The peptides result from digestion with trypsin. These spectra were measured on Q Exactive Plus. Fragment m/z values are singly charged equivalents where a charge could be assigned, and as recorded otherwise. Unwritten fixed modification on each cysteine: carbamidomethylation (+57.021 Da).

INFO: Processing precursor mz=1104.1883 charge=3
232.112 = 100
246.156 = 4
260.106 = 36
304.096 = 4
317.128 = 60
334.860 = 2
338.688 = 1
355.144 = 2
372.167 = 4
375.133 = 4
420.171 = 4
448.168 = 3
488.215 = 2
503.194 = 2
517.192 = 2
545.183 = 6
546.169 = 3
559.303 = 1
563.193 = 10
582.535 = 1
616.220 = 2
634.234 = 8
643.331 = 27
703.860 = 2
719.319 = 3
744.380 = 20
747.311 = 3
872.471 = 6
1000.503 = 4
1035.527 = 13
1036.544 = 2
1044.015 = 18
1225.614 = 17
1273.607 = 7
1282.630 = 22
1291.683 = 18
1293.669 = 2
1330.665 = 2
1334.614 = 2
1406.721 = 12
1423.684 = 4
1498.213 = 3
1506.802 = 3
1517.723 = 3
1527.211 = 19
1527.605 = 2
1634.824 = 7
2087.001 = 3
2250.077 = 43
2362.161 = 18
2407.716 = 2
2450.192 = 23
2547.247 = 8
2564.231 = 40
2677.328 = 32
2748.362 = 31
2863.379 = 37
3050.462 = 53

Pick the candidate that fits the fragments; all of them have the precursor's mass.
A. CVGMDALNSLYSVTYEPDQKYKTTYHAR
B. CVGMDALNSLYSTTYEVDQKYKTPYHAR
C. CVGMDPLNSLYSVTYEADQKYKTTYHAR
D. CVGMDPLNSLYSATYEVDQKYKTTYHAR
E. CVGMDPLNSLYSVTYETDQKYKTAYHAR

Final answer: B, CVGMDALNSLYSTTYEVDQKYKTPYHAR. Matching the b and y ions to the spectrum gives 18 for A, 27 for B, 7 for C, 7 for D and 7 for E.

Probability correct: 0.99
Peak annotations: 246.156 y2, 643.331 y5, 744.380 y6, 872.471 y7, 1035.527 y8, 1291.683 y10, 1406.721 y11, 703.860 y11^2, 1634.824 y13, 1000.503 y16^2, 2087.001 y17, 1044.015 y17^2, 2250.077 y18, 2450.192 y20, 1225.614 y20^2, 2564.231 y21, 1282.630 y21^2, 2677.328 y22, 2748.362 y23, 2863.379 y24, 260.106 b2, 317.128 b3, 448.168 b4, 563.193 b5, 634.234 b6, 747.311 b7, 1334.614 b23^2, 2547.247 y21-17, 1273.607 y21-18^2, 1330.665 y22-17^2, 1423.684 y24-17^2, 1517.723 y26-17^2, 545.183 b5-18, 616.220 b6-18, 232.112 a2, 420.171 a4, 719.319 a7, 304.096 internal GMD, 372.167 internal YHA, 375.133 internal GMDA